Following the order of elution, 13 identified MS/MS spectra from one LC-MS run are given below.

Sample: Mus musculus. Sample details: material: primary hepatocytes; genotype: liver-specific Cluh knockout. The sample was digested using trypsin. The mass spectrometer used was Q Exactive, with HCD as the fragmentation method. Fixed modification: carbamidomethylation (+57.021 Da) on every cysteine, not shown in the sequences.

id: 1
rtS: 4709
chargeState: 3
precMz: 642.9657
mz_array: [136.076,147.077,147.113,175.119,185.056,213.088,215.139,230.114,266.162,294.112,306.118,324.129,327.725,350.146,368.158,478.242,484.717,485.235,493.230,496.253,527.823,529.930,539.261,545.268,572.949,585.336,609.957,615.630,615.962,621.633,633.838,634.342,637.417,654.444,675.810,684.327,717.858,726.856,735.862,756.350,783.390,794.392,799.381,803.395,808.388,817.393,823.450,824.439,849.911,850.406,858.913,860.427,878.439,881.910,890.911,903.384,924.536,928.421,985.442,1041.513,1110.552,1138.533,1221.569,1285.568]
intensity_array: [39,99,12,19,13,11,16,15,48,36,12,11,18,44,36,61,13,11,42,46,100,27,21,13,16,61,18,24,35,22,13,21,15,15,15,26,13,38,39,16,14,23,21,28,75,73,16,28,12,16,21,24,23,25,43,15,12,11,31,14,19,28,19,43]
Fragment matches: 147.077 y1+ +Q, 294.112 y2+ +M(+15.99), 368.158 b3+ +ETH, 496.253 b4+ +K, 878.439 b8+, 735.862 b12++, 817.393 b13++ +Y, 890.911 b14++ +M(+15.99), 230.114 y2-CH4SO+, 213.088 b2-H2O+, 350.146 b3-H2O+, 478.242 b4-H2O+, 860.427 b8-H2O+, 726.856 b12-H2O++, 808.388 b13-H2O++, 881.910 b14-H2O++, 621.633 precursor-CH4SO+++, 136.076 imm(Y)
Potential peptides:
#1 ETHKPLGDWRYSYM(+15.99)Q	high, 90%
Modified residues: oxidation on M14
Precursor mass error: +1.2 ppm
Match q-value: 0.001

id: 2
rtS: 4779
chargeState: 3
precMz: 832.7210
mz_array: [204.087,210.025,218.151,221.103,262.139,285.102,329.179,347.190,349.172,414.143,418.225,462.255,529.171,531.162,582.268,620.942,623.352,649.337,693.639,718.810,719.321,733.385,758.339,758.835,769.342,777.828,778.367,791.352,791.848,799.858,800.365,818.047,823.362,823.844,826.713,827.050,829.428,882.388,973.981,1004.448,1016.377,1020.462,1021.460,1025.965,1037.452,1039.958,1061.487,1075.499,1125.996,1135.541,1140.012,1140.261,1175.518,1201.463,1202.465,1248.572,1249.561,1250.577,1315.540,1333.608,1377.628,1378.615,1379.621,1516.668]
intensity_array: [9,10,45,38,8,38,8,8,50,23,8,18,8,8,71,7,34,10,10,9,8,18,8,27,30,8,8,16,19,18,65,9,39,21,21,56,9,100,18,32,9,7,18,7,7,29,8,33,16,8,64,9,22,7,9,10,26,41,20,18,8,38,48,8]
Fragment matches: 218.151 y2+ +AK, 347.190 y3+ +E, 418.225 y4+ +A, 733.385 y7+ +PFA, 1333.608 y13+, 582.268 b9++, 718.810 b12++ +GSE, 769.342 b13++ +T, 882.388 b15++ +PE, 1004.448 b17++ +PF, 1039.958 b18++ +A, 1075.499 b19++ +A, 1140.012 b20++ +E, 1175.518 b21++ +A, 329.179 y3-H2O+, 826.713 precursor-H2O+++, 827.050 precursor-NH3+++
Potential peptides:
#1 CPTFRRETDGSETPEPFAAEAK	high, 90%
Modified residues: only the fixed ones
Precursor mass error: +1.0 ppm
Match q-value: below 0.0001
Looks chimeric with: M(+15.99)HEDINEEWISDK, charge 2, m/z 831.36; its peaks: 262.139 y2+, 285.102 b2+, 349.172 y3+, 414.143 b3+, 462.255 y4+, 529.171 b4+, 1020.462 y8+, 1248.572 y10+

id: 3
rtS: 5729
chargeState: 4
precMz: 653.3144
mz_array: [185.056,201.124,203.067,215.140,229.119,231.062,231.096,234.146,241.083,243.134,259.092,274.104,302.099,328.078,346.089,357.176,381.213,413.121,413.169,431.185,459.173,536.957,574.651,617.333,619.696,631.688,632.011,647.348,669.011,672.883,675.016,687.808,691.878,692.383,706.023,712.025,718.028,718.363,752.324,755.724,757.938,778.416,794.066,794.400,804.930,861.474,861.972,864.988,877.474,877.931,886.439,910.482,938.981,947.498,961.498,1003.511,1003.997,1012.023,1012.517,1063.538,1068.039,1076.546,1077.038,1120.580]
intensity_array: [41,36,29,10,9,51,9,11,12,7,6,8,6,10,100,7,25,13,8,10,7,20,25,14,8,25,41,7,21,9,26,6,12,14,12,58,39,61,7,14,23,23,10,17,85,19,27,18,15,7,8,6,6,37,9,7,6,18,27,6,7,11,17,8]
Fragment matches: 234.146 y2+ +SK, 381.213 y3+ +F, 961.498 y9+, 691.878 y12++ +HKR, 804.930 y14++ +PE, 536.957 y14+++, 861.474 y15++ +L, 574.651 y15+++, 947.498 y17++ +GD, 1012.023 y18++ +E, 675.016 y18+++, 1076.546 y19++ +E, 718.028 y19+++, 755.724 y20+++ +I, 794.066 y21+++ +D, 231.062 b2+ +DD, 346.089 b3+ +D, 459.173 b4+ +I, 938.981 y17-NH3++, 1003.511 y18-NH3++, 328.078 b3-H2O+, 203.067 a2+, 201.124 internal-DI-CO, 215.140 internal-IE-CO, 229.119 internal-DI, 231.096 internal-EE-CO, 241.083 internal-EE-H2O, 243.134 internal-IE, 259.092 internal-EE, 302.099 internal-EGD, 692.383 y12++ isotope, 718.363 y19+++ isotope, 794.400 y21+++ isotope, 861.972 y15++ isotope, 1012.517 y18++ isotope
Potential peptides:
#1 DDDIEEGDLPEHKRPSAPIDFSK	very high, 99%
Modified residues: none
Precursor mass error: +1.5 ppm
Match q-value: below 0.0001

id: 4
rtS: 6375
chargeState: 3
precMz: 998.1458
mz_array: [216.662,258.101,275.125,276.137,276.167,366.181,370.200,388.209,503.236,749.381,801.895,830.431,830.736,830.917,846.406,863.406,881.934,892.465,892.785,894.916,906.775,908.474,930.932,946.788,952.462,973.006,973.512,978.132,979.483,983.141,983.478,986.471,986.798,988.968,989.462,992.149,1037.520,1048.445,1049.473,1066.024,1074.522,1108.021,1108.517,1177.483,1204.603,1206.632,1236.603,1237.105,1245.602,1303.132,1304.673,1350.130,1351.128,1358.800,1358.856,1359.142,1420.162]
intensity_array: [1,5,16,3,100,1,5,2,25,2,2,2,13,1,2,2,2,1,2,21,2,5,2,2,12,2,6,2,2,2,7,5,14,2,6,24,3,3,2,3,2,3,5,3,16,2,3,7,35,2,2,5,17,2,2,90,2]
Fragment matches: 276.167 y2+ +TR, 863.406 y7+, 1204.603 y10+ +IVE, 830.431 y14++, 908.474 y15++ +R, 973.006 y16++ +E, 1037.520 y17++ +E, 1245.602 y21++, 1303.132 y22++ +D, 906.775 y23+++ +L, 952.462 y24+++ +H, 275.125 b2+ +HH, 388.209 b3+ +L, 503.236 b4+ +D, 1048.445 b9+, 1177.483 b10+ +E, 801.895 b13++ +RIR, 894.916 b15++ +AD, 1359.142 b23++, 366.181 y6-H2O++, 1236.603 y21-H2O++, 1237.105 y21-NH3++, 1351.128 y23-NH3++, 370.200 b3-H2O+, 1350.130 b23-H2O++, 992.149 precursor-H2O+++
Potential peptides:
#1 HHLDGETEEERIRADIVENQVMDTR	high, 90%
Modified residues: none
Precursor mass error: +1.7 ppm
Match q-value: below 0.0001

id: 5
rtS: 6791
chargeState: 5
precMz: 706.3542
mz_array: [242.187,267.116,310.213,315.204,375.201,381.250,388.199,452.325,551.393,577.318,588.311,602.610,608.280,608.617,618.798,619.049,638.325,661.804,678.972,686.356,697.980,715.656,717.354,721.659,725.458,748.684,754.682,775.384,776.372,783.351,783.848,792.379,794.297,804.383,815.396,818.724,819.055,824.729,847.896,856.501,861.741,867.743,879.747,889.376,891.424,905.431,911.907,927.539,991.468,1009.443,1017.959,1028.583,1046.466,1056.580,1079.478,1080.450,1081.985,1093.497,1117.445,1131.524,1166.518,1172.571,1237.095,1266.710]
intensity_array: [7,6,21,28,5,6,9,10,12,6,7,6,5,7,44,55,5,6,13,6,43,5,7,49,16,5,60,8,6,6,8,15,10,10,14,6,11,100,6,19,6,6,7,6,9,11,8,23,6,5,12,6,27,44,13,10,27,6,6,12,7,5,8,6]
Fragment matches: 315.204 y3+ +PAK, 638.325 y6+ +DAH, 775.384 y7+ +H, 388.199 y7++, 991.468 y9+ +SE, 783.351 y15++, 911.907 y17++ +EK, 608.280 y17+++, 1017.959 y19++ +PD, 678.972 y19+++, 1046.466 y20++ +G, 697.980 y20+++, 1081.985 y21++ +A, 721.659 y21+++, 1131.524 y22++ +V, 754.682 y22+++, 792.379 y23+++ +L, 824.729 y24+++ +P, 867.743 y25+++ +E, 891.424 y26+++ +A, 242.187 b2+ +KI, 452.325 b4+ +PI, 551.393 b5+ +V, 725.458 b7+ +SS, 856.501 b8+ +M, 927.539 b9+ +A, 1056.580 b10+ +E, 577.318 b11++ +P, 1266.710 b12+ +L, 1009.443 y19-NH3++, 1028.583 a10+, 310.213 internal-PIV, 381.250 internal-PLVA, 608.617 y17+++ isotope, 783.848 y15++ isotope
Potential peptides:
#1 KIPIVSSMAEPLVAGPDEKGETSAESEHDAHPAK	very high, 99%
Modified residues: none
Precursor mass error: +2.7 ppm
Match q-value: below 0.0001

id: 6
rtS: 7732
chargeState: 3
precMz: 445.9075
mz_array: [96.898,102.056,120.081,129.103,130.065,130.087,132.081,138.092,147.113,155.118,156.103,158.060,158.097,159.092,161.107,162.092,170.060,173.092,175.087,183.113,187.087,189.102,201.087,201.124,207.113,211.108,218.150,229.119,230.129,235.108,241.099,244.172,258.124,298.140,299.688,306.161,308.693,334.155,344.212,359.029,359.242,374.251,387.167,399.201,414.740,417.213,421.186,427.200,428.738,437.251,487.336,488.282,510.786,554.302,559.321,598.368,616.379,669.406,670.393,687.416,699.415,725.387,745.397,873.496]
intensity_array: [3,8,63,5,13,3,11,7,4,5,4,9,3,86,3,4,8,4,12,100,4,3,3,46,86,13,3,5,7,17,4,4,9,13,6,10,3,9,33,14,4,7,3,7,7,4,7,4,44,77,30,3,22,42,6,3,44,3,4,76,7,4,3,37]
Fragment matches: 147.113 y1+ +K, 218.150 y2+ +A, 374.251 y3+ +R, 487.336 y4+ +L, 244.172 y4++, 616.379 y5+ +E, 308.693 y5++, 687.416 y6+ +A, 344.212 y6++, 873.496 y7+ +W, 437.251 y7++, 510.786 y8++ +F, 554.302 y9++ +S, 229.119 b2+ +EV, 129.103 y1-H2O+, 130.087 y1-NH3+, 598.368 y5-H2O+, 299.688 y5-H2O++, 669.406 y6-H2O+, 670.393 y6-NH3+, 428.738 y7-NH3++, 211.108 b2-H2O+, 298.140 b3-H2O+, 102.056 a1+, 201.124 a2+, 173.092 internal-AE-CO, 201.087 internal-AE, 207.113 internal-SF-CO, 230.129 internal-WA-CO, 235.108 internal-SF, 258.124 internal-WA, 306.161 internal-FW-CO, 334.155 internal-FW, 387.167 internal-WAE, 421.186 internal-SFW, 120.081 imm(F), 159.092 imm(W)
Potential peptides:
#1 EVSFWAELRAK	very high, 99%
Modified residues: none
Precursor mass error: +1.8 ppm
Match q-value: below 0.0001

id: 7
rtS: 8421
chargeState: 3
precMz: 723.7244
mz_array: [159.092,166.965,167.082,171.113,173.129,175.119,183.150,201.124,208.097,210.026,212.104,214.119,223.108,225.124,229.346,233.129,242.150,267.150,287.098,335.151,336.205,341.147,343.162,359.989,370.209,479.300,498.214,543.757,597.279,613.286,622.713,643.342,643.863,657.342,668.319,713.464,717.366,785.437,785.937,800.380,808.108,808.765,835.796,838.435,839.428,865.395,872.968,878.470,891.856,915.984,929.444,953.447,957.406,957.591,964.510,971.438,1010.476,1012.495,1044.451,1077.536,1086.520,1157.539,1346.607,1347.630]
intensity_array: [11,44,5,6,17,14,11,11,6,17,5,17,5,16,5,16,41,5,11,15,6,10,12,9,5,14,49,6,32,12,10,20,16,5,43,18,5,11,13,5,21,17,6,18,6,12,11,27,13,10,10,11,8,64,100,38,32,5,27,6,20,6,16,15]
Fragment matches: 713.464 y6+, 957.591 y8+ +PF, 479.300 y8++, 785.437 y14++, 915.984 y17++ +SSS, 964.510 y18++ +P, 643.342 y18+++, 242.150 b2+ +LQ, 225.124 b2-NH3+, 613.286 internal-PETGLD, 785.937 y14++ isotope
Potential peptides:
#1 LQPSSSPETGLDPFPSRILK	high, 90%
Modified residues: none
Precursor mass error: +1.7 ppm
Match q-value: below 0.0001

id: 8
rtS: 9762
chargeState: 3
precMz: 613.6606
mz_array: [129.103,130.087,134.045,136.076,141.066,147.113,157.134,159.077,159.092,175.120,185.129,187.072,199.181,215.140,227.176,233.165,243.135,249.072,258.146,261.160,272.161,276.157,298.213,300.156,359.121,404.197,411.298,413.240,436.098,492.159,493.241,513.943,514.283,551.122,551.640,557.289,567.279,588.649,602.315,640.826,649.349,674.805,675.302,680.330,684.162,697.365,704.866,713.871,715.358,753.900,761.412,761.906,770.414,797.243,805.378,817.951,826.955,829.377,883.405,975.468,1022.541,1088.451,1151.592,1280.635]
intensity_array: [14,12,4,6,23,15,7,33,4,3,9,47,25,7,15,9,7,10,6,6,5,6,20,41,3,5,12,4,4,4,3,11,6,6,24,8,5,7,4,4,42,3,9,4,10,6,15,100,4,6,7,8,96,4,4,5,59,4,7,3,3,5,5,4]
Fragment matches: 147.113 y1+ +K, 276.157 y2+ +E, 567.279 y5+ +GSF, 829.377 y7+ +DF, 493.241 y8++ +R, 557.289 y9++ +K, 649.349 y11++ +AI, 713.871 y12++ +E, 770.414 y13++ +L, 513.943 y13+++, 826.955 y14++ +L, 551.640 y14+++, 187.072 b2+ +GE, 300.156 b3+ +L, 413.240 b4+ +L, 129.103 y1-H2O+, 130.087 y1-NH3+, 258.146 y2-H2O+, 704.866 y12-H2O++, 761.412 y13-H2O++, 761.906 y13-NH3++, 817.951 y14-H2O++, 159.077 a2+, 272.161 a3+, 157.134 internal-AI-CO, 185.129 internal-AI, 199.181 internal-LL-CO, 215.140 internal-EL-CO, 227.176 internal-LL, 243.135 internal-EL
Potential peptides:
#1 GELLEAIKRDFGSFEK	very high, 99%
Modified residues: none
Precursor mass error: +1.4 ppm
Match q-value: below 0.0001

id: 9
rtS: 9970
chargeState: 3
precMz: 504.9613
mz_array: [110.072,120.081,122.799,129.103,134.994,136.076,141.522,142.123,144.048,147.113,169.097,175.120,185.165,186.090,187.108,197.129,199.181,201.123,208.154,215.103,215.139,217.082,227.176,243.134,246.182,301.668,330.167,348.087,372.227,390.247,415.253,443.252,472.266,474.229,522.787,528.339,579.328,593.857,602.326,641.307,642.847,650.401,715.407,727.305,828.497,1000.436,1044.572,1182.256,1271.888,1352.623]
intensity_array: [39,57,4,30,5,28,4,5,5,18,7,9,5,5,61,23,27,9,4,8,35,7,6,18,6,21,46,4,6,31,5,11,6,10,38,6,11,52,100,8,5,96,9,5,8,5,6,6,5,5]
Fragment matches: 147.113 y1+ +K, 390.247 y3+ +SR, 602.326 y5+ +PD, 301.668 y5++, 715.407 y6+ +L, 828.497 y7+ +L, 472.266 y8++ +D, 1044.572 y9+ +T, 522.787 y9++, 579.328 y10++ +I, 243.134 b2+ +EL, 129.103 y1-H2O+, 215.139 a2+, 330.167 internal-ITD, 443.252 internal-LITD
Potential peptides:
#1 ELLITDLLPDSRK	very high, 99%
Modified residues: none
Precursor mass error: +4.1 ppm
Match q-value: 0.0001

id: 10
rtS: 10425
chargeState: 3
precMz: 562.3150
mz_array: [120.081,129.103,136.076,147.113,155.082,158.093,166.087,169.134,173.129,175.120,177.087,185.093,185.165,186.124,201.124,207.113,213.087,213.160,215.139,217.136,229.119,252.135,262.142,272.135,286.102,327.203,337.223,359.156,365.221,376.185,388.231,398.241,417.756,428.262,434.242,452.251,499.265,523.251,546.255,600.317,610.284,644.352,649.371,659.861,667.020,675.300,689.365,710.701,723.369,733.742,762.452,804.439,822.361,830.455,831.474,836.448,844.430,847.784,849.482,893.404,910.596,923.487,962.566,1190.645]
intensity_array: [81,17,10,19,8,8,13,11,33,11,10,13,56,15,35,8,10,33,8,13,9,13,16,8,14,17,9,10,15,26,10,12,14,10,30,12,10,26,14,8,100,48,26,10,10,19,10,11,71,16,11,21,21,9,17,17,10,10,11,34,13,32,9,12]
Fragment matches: 147.113 y1+ +K, 262.142 y2+ +D, 376.185 y3+ +N, 523.251 y4+ +F, 610.284 y5+ +S, 723.369 y6+ +I, 836.448 y7+ +L, 923.487 y8+ +S, 1190.645 y11+ +PGI, 644.352 y12++ +P, 213.160 b2+ +VL, 327.203 b3+ +N, 398.241 b4+ +A, 649.371 b7+ +PPG, 762.452 b8+ +I, 849.482 b9+ +S, 962.566 b10+ +L, 129.103 y1-H2O+, 359.156 y3-NH3+, 831.474 b9-H2O+, 185.165 a2+, 155.082 internal-PG, 173.129 internal-IS-CO, 201.124 internal-IS, 252.135 internal-PPG, 365.221 internal-PPGI, 452.251 internal-PPGIS, 120.081 imm(F)
Potential peptides:
#1 VLNAPPGISLISFNDK	very high, 99%
Modified residues: none
Precursor mass error: +2.1 ppm
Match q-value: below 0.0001

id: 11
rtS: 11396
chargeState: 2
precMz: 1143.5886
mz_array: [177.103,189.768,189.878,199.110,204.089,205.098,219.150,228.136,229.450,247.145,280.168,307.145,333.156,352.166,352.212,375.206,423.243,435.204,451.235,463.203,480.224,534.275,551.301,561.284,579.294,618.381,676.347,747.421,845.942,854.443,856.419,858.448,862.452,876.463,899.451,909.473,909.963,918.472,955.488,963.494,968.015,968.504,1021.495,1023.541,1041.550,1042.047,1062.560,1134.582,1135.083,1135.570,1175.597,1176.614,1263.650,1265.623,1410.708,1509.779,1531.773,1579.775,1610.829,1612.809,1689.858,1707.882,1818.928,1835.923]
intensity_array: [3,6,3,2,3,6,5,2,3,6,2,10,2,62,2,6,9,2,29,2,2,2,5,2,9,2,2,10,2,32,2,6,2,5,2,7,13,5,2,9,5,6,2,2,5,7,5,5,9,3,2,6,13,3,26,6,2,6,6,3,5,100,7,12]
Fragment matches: 618.381 y5+, 747.421 y6+ +E, 862.452 y7+ +D, 963.494 y8+ +T, 1062.560 y9+ +V, 1176.614 y10+ +N, 1263.650 y11+ +S, 1410.708 y12+ +F, 1509.779 y13+ +V, 1610.829 y14+ +T, 1707.882 y15+ +P, 854.443 y15++, 1835.923 y16+ +Q, 918.472 y16++, 968.015 y17++ +V, 1041.550 y18++ +F, 205.098 b2+ +GF, 352.166 b3+ +F, 451.235 b4+ +V, 579.294 b5+ +Q, 676.347 b6+ +P, 876.463 b8+ +TV, 1023.541 b9+ +F, 1689.858 y15-H2O+, 845.942 y15-NH3++, 1818.928 y16-NH3+, 909.473 y16-H2O++, 909.963 y16-NH3++, 561.284 b5-H2O+, 858.448 b8-H2O+, 177.103 a2+, 423.243 a4+, 551.301 a5+, 1134.582 precursor-H2O++, 1135.083 precursor-NH3++, 199.110 internal-PT, 219.150 internal-FV-CO, 228.136 internal-VQ, 247.145 internal-FV, 375.206 internal-FVQ, 1042.047 y18++ isotope
Potential peptides:
#1 GFFVQPTVFSNVTDEMRIAK	very high, 99%
Modified residues: none
Precursor mass error: +4.9 ppm
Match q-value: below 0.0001

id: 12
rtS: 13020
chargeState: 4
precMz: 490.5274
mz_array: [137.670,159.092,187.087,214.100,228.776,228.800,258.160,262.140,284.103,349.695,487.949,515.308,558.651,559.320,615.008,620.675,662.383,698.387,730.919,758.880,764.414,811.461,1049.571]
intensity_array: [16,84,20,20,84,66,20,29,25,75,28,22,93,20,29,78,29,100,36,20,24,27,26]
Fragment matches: 262.140 y2+ +DK, 698.387 y6+, 349.695 y6++, 811.461 y7+ +L, 662.383 y12++, 730.919 y13++ +H, 558.651 y15+++ +NV, 620.675 y16+++ +W, 1049.571 b9+, 258.160 a2+, 159.092 imm(W)
Potential peptides:
#1 VWNVHSVLNVLHSLVDK	very high, 99%
Modified residues: none
Precursor mass error: +3.4 ppm
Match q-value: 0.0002

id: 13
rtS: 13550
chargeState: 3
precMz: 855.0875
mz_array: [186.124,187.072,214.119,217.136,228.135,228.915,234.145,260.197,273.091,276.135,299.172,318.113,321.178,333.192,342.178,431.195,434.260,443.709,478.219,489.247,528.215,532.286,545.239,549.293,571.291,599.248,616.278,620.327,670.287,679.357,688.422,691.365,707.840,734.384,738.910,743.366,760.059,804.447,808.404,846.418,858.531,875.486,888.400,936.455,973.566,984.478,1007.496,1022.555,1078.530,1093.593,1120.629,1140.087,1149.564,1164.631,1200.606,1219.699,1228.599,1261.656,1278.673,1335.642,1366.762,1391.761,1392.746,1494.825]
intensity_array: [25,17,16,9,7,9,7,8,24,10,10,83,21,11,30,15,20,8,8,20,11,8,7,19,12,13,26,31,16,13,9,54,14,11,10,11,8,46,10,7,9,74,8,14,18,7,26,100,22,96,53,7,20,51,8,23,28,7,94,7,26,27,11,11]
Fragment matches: 333.192 y2+ +WK, 532.286 y4+ +QA, 679.357 y5+ +F, 808.404 y6+ +E, 936.455 y7+ +Q, 1007.496 y8+ +A, 1078.530 y9+ +A, 1149.564 y10+ +A, 1335.642 y11+ +W, 1228.599 b12+, 707.840 b13++ +W, 743.366 b14++ +A, 276.135 b6-NH3++, 1200.606 a12+
Potential peptides:
#1 AAPGDRTMLDSLWAAAQEFQAWK	high, 90%
Modified residues: none
Precursor mass error: +3.2 ppm
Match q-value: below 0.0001